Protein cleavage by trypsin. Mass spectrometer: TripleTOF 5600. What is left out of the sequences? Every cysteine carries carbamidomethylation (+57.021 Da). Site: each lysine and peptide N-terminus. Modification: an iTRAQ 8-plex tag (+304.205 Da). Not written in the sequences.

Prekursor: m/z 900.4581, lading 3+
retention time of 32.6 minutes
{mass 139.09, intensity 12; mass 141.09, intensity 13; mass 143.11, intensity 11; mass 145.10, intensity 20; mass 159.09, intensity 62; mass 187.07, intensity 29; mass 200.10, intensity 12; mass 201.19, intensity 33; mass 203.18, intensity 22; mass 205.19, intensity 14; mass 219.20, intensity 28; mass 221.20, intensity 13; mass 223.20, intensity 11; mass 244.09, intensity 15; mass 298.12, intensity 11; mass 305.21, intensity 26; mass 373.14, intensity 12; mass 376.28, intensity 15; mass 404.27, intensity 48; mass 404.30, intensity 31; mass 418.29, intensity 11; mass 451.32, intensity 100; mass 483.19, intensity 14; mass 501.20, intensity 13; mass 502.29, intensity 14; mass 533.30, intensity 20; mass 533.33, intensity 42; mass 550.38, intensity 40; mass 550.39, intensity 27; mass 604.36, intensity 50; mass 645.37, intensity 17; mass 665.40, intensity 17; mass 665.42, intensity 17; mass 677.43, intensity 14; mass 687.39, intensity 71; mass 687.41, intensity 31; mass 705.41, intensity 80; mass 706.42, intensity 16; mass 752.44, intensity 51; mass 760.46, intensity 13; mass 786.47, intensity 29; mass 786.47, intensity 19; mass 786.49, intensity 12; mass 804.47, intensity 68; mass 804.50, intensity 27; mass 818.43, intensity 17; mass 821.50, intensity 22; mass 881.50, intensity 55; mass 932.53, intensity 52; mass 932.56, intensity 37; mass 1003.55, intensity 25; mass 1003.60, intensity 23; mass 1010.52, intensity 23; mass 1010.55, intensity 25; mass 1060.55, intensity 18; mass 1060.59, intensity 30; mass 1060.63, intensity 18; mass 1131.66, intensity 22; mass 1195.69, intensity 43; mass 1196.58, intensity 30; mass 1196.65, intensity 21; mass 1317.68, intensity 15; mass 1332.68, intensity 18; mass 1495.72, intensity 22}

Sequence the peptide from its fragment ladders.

Precursor: m/z 900.4581; charge: 3+; neutral mass: 2698.352 Da.

Reading from the C-terminal end, the y series starts at water plus a proton (19.018):
y1 451.32: +432.30 = K(+304.21)
y2 550.39: +99.07 = V
y3 665.42: +115.03 = D
y4 752.44: +87.02 = S
y5 881.50: +129.06 = E
From: last y ion; to: whole peptide (MH+); difference: 1817.86 = a gap (residues unknown)

Take a proton (1.007) as the start and read the b series from the N-terminus:
b1 404.27: +403.26 = V with the terminal +304.21
b2 533.33: +129.06 = E
b3 604.36: +71.03 = A
b4 705.41: +101.05 = T
b5 804.47: +99.06 = V
b6 932.53: +128.06 = Q
b7 1003.55: +71.02 = A
b ion 1317.68: +314.13 = a mass that would fit Q + W

Between the cleavages of b 1317.68 and y 881.50, by the precursor mass: 501.19 = a gap (residues unknown)

That gives VEATVQA<314.13><501.19>ESDVK; these steps do not settle the rest.

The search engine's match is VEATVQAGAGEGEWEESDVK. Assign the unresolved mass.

Gap 314.13 -> GAGE (314.123)
Gap 501.19 -> GEWE (501.186)
Its calculated mass is 2698.355 Da, and the precursor gives 2698.352.

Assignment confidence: secure, 99%
Annotation: y1 (451.32) | y2 (550.39) | y3 (665.42) | y4 (752.44) | y5 (881.50) | y6 (1010.52) | b1 (404.27) | b2 (533.33) | b3 (604.36) | b4 (705.41) | b5 (804.47) | b6 (932.53) | b7 (1003.55) | b8 (1060.59) | b11 (1317.68) | b4-H2O (687.39) | b5-H2O (786.47) | a1 (376.28) | GE internal (187.07) | QA internal (200.10) | GEG internal (244.09) | imm. W (159.09) | intact tag (305.21)